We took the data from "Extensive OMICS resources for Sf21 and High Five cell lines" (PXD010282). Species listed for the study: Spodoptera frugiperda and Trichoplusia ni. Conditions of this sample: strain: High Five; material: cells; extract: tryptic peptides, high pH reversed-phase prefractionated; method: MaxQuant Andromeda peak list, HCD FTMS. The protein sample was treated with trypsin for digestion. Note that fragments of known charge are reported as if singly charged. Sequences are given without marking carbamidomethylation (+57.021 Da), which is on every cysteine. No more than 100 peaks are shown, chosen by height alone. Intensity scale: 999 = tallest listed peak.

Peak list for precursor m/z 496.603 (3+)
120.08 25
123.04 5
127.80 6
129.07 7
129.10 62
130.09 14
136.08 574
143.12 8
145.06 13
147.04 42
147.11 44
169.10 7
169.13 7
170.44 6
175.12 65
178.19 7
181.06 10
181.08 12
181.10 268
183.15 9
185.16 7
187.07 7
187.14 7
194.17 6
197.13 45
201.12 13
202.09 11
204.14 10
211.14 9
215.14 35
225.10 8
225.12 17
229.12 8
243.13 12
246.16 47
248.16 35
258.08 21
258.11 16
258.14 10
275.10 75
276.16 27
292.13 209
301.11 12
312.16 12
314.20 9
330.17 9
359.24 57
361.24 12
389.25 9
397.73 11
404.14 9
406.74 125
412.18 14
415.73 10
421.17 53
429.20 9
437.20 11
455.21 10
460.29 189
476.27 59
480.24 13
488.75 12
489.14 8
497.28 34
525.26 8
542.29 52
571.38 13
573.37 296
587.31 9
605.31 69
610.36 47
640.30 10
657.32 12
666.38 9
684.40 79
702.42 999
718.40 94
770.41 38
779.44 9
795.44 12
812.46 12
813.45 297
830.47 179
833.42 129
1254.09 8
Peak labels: {"147.11": "y_1 +K", "605.31": "y_5", "718.40": "y_6 +I", "258.14": "b_2 +KE", "542.29": "b_5 +GIN", "657.32": "b_6 +D", "770.41": "b_7 +I", "129.10": "y_1-H2O", "130.09": "y_1-NH3", "525.26": "b_5-NH3", "640.30": "b_6-NH3"}
Possible peptides:
#1 KEGINDIITEEVK, 90%
Modified residues: none
Share of listed intensity explained: 8%
Backbone bonds with an ion: 6 of 12
Protein's organism: Spodoptera frugiperda
Stretches of unproven order: K1-E2, G3-N5, T9-V12